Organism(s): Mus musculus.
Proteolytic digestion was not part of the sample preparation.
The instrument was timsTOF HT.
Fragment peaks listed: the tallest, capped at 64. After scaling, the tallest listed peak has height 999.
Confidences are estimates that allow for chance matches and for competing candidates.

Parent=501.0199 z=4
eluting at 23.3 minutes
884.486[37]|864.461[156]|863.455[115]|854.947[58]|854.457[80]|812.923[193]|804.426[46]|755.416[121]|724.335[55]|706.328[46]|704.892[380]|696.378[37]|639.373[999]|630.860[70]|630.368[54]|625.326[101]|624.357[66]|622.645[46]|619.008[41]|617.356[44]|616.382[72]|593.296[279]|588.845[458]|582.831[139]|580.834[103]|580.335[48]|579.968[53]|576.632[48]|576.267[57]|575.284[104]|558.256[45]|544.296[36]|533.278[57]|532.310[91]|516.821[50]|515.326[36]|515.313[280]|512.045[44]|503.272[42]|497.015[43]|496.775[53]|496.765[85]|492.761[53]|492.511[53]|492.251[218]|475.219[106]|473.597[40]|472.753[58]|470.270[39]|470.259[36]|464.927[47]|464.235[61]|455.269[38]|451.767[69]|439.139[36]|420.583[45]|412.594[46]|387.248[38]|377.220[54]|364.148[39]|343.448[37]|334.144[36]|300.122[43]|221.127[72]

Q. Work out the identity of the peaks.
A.
m/z 639.373: y(10) 2+
m/z 588.845: y(9) 2+
m/z 704.892: y(11) 2+
m/z 515.313: y(8) 2+
m/z 593.296: b(5)
m/z 492.251: b(4)
m/z 812.923: y(13) 2+
m/z 755.416: y(12) 2+
m/z 863.455: y(14) 2+
m/z 475.219: b(4)-NH3
m/z 575.284: b(5)-H2O
m/z 496.765: parent-NH3 4+
m/z 854.457: y(14)-H2O 2+
m/z 616.382: y(5)
m/z 630.860: y(10)-NH3 2+
m/z 854.947: y(14)-NH3 2+
m/z 576.267: b(5)-NH3
m/z 724.335: b(6)
m/z 377.220: b(3)
m/z 630.368: y(10)-H2O 2+
m/z 580.335: y(9)-NH3 2+
m/z 804.426: y(13)-NH3 2+
m/z 706.328: b(6)-H2O
m/z 497.015: parent-NH3 4+ isotope
m/z 364.148: int FTD
m/z 696.378: y(11)-NH3 2+
m/z 884.486: y(7)-NH3
m/z 334.144: int TMT
m/z 470.259: y(11) 3+
m/z 515.326: y(4)

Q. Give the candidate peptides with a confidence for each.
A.
- KFTDTMTFKERTRNLL [99%]

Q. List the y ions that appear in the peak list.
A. y4, y5, y8, y9, y10, y11, y12, y13 and y14.

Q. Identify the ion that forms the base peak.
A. At m/z 639.373 the ion is y(10) 2+, which denotes the last 10 residues (TFKERTRNLL), charge 2+.

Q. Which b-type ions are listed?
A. b3, b4, b5 and b6.